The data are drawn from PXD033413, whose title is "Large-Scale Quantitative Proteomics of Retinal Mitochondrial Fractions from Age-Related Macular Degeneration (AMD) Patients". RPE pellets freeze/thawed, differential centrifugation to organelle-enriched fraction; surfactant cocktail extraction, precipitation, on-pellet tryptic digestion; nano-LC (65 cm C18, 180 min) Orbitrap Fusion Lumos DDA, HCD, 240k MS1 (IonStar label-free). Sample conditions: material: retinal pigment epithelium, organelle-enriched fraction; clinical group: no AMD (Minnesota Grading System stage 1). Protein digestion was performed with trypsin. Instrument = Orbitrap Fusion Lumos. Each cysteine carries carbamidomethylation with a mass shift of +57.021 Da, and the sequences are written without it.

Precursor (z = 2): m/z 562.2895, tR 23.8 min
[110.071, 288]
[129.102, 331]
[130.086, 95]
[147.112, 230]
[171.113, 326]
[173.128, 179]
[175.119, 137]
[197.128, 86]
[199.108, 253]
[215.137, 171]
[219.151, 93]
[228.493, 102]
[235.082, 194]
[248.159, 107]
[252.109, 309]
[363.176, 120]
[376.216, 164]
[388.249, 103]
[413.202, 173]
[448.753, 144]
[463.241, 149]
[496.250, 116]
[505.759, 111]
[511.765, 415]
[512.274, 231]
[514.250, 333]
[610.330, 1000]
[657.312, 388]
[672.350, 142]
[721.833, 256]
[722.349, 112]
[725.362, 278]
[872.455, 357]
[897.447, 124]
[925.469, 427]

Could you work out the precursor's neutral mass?
That works out to 1122.564 Da: (m/z − 1.00728) × 2.

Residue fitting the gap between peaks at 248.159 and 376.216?
A difference of 128.057 is observed; it matches glutamine (Q), residue mass 128.059.

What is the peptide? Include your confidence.
TPSLDPHQTK
Confidence: confident
Other possibilities: nothing close

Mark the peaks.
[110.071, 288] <immonium H>
[129.102, 331] <y1-H2O>
[130.086, 95] <y1-NH3>
[147.112, 230] <y1>
[171.113, 326] <a2>
[173.128, 179] <none>
[175.119, 137] <none>
[197.128, 86] <none>
[199.108, 253] <b2>
[215.137, 171] <none>
[219.151, 93] <none>
[228.493, 102] <none>
[235.082, 194] <none>
[248.159, 107] <y2>
[252.109, 309] <none>
[363.176, 120] <y6++>
[376.216, 164] <y3>
[388.249, 103] <none>
[413.202, 173] <int(PSLD)>
[448.753, 144] <none>
[463.241, 149] <y8++>
[496.250, 116] <none>
[505.759, 111] <none>
[511.765, 415] <y9++>
[512.274, 231] <none>
[514.250, 333] <b5>
[610.330, 1000] <y5>
[657.312, 388] <none>
[672.350, 142] <none>
[721.833, 256] <none>
[722.349, 112] <none>
[725.362, 278] <y6>
[872.455, 357] <none>
[897.447, 124] <none>
[925.469, 427] <y8>